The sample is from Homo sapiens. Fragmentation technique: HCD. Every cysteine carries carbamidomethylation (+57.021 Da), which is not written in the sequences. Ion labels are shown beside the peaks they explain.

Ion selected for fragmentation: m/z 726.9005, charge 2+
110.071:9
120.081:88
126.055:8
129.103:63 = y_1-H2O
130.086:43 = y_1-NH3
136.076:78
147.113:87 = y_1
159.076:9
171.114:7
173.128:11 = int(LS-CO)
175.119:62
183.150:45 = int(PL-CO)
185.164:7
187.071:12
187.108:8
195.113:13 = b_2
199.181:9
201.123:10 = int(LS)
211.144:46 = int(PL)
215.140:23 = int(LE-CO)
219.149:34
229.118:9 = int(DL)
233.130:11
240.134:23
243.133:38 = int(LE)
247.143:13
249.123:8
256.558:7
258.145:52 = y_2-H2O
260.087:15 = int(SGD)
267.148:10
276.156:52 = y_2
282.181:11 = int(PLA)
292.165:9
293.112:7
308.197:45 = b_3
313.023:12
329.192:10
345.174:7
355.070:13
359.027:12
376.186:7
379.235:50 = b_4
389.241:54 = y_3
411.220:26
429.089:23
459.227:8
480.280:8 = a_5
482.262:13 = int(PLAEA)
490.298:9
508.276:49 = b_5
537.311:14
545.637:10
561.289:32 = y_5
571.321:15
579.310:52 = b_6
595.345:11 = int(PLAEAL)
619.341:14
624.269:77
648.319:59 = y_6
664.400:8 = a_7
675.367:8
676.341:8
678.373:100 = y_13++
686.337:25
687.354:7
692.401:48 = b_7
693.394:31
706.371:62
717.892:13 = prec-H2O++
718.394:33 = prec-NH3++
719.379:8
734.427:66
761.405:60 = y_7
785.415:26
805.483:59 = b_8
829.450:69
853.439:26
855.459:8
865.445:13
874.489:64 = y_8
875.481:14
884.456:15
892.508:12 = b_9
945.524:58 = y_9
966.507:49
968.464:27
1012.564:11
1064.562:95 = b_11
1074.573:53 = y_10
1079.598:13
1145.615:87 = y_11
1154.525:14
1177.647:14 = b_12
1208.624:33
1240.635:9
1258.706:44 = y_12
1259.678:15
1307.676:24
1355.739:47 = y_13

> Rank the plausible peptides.
1. PPLAEALLSGDLEK	99%

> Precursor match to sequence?
The calculated m/z is 726.9009, so the error is -0.5 ppm.